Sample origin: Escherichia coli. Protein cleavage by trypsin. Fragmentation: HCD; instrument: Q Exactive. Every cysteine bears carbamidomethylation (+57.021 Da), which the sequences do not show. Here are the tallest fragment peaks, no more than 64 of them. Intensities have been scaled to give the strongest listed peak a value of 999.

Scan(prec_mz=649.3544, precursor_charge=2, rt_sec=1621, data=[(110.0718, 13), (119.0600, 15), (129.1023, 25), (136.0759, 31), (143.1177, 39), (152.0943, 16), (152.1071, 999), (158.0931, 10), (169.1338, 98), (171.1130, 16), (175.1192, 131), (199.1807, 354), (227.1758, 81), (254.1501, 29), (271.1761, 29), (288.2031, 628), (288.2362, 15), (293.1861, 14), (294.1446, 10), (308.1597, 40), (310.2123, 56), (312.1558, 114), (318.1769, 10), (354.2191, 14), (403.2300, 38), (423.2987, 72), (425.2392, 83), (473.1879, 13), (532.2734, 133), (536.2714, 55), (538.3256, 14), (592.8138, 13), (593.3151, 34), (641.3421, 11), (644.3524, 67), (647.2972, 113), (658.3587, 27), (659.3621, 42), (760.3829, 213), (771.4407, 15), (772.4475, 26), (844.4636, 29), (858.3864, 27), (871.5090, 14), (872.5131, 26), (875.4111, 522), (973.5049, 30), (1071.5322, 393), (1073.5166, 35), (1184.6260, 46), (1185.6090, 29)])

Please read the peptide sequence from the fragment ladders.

The precursor is at m/z 649.3544, its charge is 2+, and its neutral mass is 1296.694 Da.

y series, reading in from the C-terminus, initial value water plus a proton (19.018):
y1 175.1192: +156.1014 = R
y2 288.2031: +113.0839 = L/I
y3 403.2300: +115.0269 = D
y4 532.2734: +129.0434 = E
y5 647.2972: +115.0238 = D
y6 760.3829: +113.0857 = L/I
y7 875.4111: +115.0282 = D
y 1071.5322: +196.1211 = possibly P + V (order not shown)
y 1184.6260: +113.0938 = L/I
Between the last y ion and the whole peptide (MH+): 113.08 = L/I

b ions in order from the N-terminus, measured from a proton (1.007):
b2 227.1758: +226.1685 = a mass that would fit L/I + L/I
b 423.2987: +196.1229 = possibly P + V (order not shown)
b 538.3256: +115.0269 = D

Putting the steps together: LL{196.1229}DLDEDLR. This is not a full sequence. Each L may be isoleucine.

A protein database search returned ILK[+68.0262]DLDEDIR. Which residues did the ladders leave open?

K[+68.0262] weighs 196.121, for the gap of 196.1229.
Calculated mass 1296.693 Da; observed 1296.694 Da.

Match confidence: high, 99%
Assignments: y1-NH3 158.0931, y1 175.1192, a2 199.1807, b2 227.1758, y2-NH3 271.1761, y2 288.2031, internal LK[+68.0262] 310.2123, internal K[+68.0262]D 312.1558, y3 403.2300, b3 423.2987, internal LK[+68.0262]D 425.2392, internal DLDE 473.1879, y4 532.2734, y8²⁺ 536.2714, b4 538.3256, y9²⁺ 592.8138, y5 647.2972, y6 760.3829, y7-NH3 858.3864, y7 875.4111, y8 1071.5322, y9 1184.6260